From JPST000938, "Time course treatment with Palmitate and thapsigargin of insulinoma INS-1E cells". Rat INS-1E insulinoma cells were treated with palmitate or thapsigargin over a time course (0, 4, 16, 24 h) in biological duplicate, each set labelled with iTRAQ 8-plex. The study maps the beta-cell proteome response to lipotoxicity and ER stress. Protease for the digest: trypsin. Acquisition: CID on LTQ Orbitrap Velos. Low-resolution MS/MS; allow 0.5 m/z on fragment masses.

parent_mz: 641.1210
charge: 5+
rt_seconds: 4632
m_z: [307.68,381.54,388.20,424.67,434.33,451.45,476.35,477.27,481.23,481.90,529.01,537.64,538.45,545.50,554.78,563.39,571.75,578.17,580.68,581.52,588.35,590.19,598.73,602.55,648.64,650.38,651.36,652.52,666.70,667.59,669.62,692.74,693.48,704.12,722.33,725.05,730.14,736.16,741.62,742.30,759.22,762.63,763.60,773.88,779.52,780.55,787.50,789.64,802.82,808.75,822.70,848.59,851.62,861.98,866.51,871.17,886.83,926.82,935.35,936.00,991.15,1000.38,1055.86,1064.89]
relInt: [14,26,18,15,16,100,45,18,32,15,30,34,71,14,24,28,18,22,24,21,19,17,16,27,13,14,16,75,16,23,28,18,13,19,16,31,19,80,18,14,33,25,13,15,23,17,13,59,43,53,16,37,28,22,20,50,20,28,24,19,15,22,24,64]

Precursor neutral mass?
Take the m/z, subtract 1.00728, multiply what remains by 5, and you get 3200.569 Da.

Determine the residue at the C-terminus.
It is lysine (K).

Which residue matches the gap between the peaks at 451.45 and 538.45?
That is a gap of 87.00, so it matches serine (S) (residue mass 87.03).

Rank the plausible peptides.
1) [iTRAQ8plex]-GNSSESIEAIREYEEEFFQNSK[iTRAQ8plex] 99%

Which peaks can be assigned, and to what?
* 451.45 = y1
* 538.45 = y2
* 652.52 = y3
* 780.55 = y4
* 602.55 = y7++
* 808.75 = y17+++
* 476.35 = b2
* 563.39 = b3
* 650.38 = b4
* 866.51 = b6
* 725.05 = b11++
* 789.64 = b12++
* 871.17 = b13++
* 1000.38 = b15++
* 1064.89 = b16++
* 434.33 = y1-NH3
* 779.52 = b5 or y16+++
* 477.27 = b2 13C